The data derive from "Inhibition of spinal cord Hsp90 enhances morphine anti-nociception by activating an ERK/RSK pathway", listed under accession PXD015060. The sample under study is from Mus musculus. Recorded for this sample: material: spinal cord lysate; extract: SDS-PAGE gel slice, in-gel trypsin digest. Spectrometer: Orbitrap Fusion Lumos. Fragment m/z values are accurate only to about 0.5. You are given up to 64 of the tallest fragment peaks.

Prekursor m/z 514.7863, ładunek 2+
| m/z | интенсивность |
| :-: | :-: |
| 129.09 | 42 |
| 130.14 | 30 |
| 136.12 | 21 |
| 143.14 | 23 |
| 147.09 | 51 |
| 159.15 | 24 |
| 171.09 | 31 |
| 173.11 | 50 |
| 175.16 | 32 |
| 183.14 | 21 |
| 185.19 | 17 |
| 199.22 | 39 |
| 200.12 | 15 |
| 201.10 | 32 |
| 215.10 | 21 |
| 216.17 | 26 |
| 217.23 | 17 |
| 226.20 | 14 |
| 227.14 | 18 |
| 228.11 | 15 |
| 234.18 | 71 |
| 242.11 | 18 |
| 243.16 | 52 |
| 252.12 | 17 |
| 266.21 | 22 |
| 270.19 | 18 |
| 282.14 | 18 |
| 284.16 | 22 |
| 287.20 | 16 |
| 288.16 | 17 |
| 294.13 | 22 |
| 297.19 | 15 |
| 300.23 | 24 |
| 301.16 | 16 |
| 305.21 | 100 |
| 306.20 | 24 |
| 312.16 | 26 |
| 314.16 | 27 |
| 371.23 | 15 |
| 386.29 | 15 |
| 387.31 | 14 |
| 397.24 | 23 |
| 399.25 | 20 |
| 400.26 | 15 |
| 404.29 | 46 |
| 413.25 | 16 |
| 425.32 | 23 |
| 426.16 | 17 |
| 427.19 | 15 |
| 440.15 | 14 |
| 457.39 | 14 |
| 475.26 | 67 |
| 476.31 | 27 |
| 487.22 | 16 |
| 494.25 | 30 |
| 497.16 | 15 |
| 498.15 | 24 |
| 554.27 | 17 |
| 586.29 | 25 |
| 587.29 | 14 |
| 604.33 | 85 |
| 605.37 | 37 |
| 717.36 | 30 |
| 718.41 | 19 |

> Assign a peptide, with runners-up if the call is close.
(-nh3)-QSLLEAVASK
Confidence: 99%
Other contenders: none in contention

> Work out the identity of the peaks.
y3+ 305.21; y6+ 604.33; y2+ 234.18; y5+ 475.26; y1+ 147.09; y4+ 404.29; y1-H2O+ 129.09; y6+ isotope 605.37; a2+ 171.09; y7+ 717.36; y5+ isotope 476.31; y2-H2O+ 216.17; b3+ 312.16; y6-H2O+ 586.29; b4+ 425.32; a4+ 397.24; a3+ 284.16; b3-H2O+ 294.13; b5+ 554.27; y3-NH3+ 288.16; y3-H2O+ 287.20; y4-H2O+ 386.29

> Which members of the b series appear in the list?
b3, b4 and b5.